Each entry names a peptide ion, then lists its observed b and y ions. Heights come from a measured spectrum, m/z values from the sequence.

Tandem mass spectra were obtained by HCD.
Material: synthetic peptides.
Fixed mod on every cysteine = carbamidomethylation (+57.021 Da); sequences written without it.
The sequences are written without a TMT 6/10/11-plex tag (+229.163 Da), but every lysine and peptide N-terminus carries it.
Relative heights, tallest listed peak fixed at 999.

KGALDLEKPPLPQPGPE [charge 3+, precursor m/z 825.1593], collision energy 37
[148.060, 20] (y1+),
[245.113, 999] (y2+),
[302.135, 410] (y3+),
[358.247, 40] (b3++),
[399.187, 699] (y4+),
[414.789, 20] (b4++),
[472.302, 220] (b5++),
[528.845, 30] (b6++),
[587.428, 90] (b1+),
[593.366, 70] (b7++),
[624.299, 30] (y6+),
[644.450, 30] (b2+),
[715.487, 40] (b3+),
[771.995, 529] (b8++),
[820.521, 210] (b9++),
[828.571, 30] (b4+),
[869.048, 30] (b10++),
[925.590, 250] (b11++),
[931.488, 40] (y9+),
[943.598, 190] (b5+),
[974.116, 10] (b12++),
[1038.145, 100] (b13++),
[1056.682, 30] (b6+),
[1185.724, 100] (b7+),
[1542.982, 20] (b8+)

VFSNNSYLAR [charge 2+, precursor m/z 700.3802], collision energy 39
[175.119, 999] (y1+),
[246.156, 130] (y2+),
[329.239, 739] (b1+),
[359.240, 90] (y3+),
[476.307, 290] (b2+),
[522.303, 80] (y4+),
[563.339, 110] (b3+),
[609.336, 70] (y5+),
[677.382, 220] (b4+),
[723.378, 60] (y6+),
[791.425, 160] (b5+),
[837.421, 60] (y7+),
[878.457, 280] (b6+),
[924.453, 120] (y8+),
[1041.520, 150] (b7+),
[1071.522, 320] (y9+),
[1154.604, 50] (b8+)

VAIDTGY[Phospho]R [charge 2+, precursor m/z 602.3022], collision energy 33
[175.119, 160] (y1+),
[329.239, 320] (b1+),
[400.276, 170] (b2+),
[418.149, 20] (y2+),
[475.170, 30] (y3+),
[513.360, 130] (b3+),
[576.218, 999] (y4+),
[628.387, 879] (b4+),
[691.245, 70] (y5+),
[729.434, 60] (b5+),
[786.456, 140] (b6+),
[804.329, 80] (y6+),
[875.366, 280] (y7+),
[1029.486, 90] (b7+)

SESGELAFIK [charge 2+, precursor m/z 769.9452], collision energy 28
[317.202, 190] (b1+),
[376.276, 999] (y1+),
[446.245, 460] (b2+),
[489.360, 390] (y2+),
[533.277, 170] (b3+),
[590.298, 90] (b4+),
[636.428, 340] (y3+),
[707.465, 430] (y4+),
[719.341, 460] (b5+),
[820.549, 380] (y5+),
[832.425, 390] (b6+),
[903.462, 430] (b7+),
[949.592, 80] (y6+),
[1006.613, 140] (y7+),
[1050.531, 360] (b8+),
[1093.646, 210] (y8+),
[1163.615, 370] (b9+),
[1222.688, 130] (y9+)

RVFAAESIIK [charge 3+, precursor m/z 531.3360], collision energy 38
[193.639, 40] (b1++),
[243.174, 10] (b2++),
[245.184, 30] (y2++),
[316.708, 40] (b3++),
[352.226, 80] (b4++),
[376.276, 729] (y1+),
[386.271, 30] (b1+),
[387.745, 120] (b5++),
[452.266, 470] (b6++),
[489.360, 999] (y2+),
[495.782, 559] (b7++),
[552.324, 190] (b8++),
[602.444, 170] (y3+),
[608.866, 50] (b9++),
[632.408, 20] (b3+),
[689.476, 250] (y4+),
[703.445, 50] (b4+),
[774.482, 50] (b5+),
[818.518, 50] (y5+),
[889.556, 30] (y6+),
[903.525, 90] (b6+),
[990.557, 130] (b7+),
[1103.641, 50] (b8+),
[1216.725, 20] (b9+)

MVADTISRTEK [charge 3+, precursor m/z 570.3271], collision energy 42
[361.211, 609] (b1+),
[376.276, 470] (y1+),
[381.737, 50] (y4++),
[425.253, 60] (y5++),
[460.279, 360] (b2+),
[481.795, 50] (y6++),
[505.318, 260] (y2+),
[531.316, 250] (b3+),
[532.319, 939] (y7++),
[552.308, 60] (b8++),
[589.833, 40] (y8++),
[606.366, 440] (y3+),
[625.351, 80] (y9++),
[646.343, 999] (b4+),
[667.353, 50] (b10++),
[674.885, 130] (y10++),
[747.391, 390] (b5+),
[849.499, 10] (y5+),
[860.475, 60] (b6+),
[947.507, 30] (b7+),
[1063.631, 20] (y7+),
[1249.695, 20] (y9+)